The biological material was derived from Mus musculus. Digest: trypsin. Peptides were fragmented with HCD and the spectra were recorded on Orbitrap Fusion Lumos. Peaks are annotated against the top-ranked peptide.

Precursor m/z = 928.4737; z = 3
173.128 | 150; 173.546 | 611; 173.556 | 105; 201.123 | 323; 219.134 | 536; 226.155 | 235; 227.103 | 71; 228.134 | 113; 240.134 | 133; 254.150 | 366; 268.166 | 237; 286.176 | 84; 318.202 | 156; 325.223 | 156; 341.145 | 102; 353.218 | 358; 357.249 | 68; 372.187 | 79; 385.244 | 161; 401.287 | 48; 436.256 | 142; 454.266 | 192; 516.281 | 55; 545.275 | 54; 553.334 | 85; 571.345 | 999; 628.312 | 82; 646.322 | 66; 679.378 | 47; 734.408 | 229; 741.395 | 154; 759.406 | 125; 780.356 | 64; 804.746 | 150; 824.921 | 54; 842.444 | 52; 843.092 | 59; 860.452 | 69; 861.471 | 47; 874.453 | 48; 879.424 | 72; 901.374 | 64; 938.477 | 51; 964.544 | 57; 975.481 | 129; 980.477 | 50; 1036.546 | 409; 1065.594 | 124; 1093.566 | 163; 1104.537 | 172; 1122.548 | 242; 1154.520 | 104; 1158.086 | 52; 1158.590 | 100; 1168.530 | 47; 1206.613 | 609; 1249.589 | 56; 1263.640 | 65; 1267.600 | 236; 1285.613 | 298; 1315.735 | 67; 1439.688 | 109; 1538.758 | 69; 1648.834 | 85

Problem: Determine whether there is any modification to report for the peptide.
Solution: No, nothing to report.

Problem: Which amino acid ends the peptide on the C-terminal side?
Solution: Arginine (R).

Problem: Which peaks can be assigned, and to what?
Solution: y(3) at 401.287, y(5) at 679.378, y(8) at 964.544, y(9) at 1065.594, y(11) at 1315.735, y(14) at 1648.834, y(14)^2+ at 824.921, y(15)^2+ at 874.453, y(16)^2+ at 938.477, y(18)^2+ at 1036.546, y(19)^2+ at 1093.566, y(20)^2+ at 1158.086, y(21)^2+ at 1206.613, y(22)^2+ at 1263.640, b(4) at 372.187, b(3)-18 at 240.134, int. TAI-18 at 268.166, int. TAI at 286.176, int. NPE at 341.145, y(20)^2+ iso1 at 1158.590

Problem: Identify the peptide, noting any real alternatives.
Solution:
1. GSLNPENPVQVSMDHLTTAIYDLLR: 99%